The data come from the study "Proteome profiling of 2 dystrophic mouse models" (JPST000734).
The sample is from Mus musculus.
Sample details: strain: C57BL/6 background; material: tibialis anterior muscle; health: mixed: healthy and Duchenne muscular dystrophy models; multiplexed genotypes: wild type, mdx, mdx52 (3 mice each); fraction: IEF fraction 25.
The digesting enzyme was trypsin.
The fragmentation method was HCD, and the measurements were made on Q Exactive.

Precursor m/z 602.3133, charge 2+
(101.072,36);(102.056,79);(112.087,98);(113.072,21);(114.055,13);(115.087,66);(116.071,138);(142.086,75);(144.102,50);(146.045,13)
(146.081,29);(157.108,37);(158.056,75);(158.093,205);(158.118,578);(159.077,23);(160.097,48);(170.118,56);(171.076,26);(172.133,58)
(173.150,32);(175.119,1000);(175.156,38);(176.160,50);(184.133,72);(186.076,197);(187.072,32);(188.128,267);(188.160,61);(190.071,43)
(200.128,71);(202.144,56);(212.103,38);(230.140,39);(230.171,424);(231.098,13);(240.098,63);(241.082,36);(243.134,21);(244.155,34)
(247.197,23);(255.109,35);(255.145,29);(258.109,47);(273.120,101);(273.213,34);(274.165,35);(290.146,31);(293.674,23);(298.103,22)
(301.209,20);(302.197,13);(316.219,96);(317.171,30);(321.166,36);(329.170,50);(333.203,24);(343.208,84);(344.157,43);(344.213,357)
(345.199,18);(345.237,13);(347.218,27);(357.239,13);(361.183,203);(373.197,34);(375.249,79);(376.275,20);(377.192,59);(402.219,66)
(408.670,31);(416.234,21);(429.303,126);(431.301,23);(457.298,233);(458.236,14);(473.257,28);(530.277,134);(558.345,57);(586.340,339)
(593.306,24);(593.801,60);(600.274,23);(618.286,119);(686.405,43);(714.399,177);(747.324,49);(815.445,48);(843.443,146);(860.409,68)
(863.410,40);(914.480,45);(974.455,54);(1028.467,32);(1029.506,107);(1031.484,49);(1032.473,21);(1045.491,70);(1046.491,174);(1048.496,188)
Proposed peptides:
  [TMT6plex]-NLEQEADR	secure
Chemical formula: C46[13C]4H83N14[15N]O19
Calculated monoisotopic mass: 1202.6094 Da
Precursor mass error: +2.2 ppm
Taxon: Mus musculus
Peaks accounted for: 101.072 immonium Q | 102.056 immonium E | 112.087 immonium R-NH3 | 157.108 y1-H2O | 158.093 y1-NH3 | 159.077 int(AD-CO) | 175.119 y1 | 187.072 int(AD) | 230.171 whole tag | 240.098 int(EQ-H2O) | 243.134 int(LE) | 258.109 int(EQ) | 273.120 y2-NH3 | 290.146 y2 | 316.219 a1 | 344.157 y3-NH3 | 344.213 b1 | 361.183 y3 | 429.303 a2 | 457.298 b2 | 558.345 a3 | 586.340 b3 | 593.306 precursor-H2O²⁺ | 593.801 precursor-NH3²⁺ | 600.274 y5-H2O | 618.286 y5 | 686.405 a4 | 714.399 b4 | 747.324 y6 | 815.445 a5 | 843.443 b5 | 860.409 y7 | 914.480 b6 | 1029.506 b7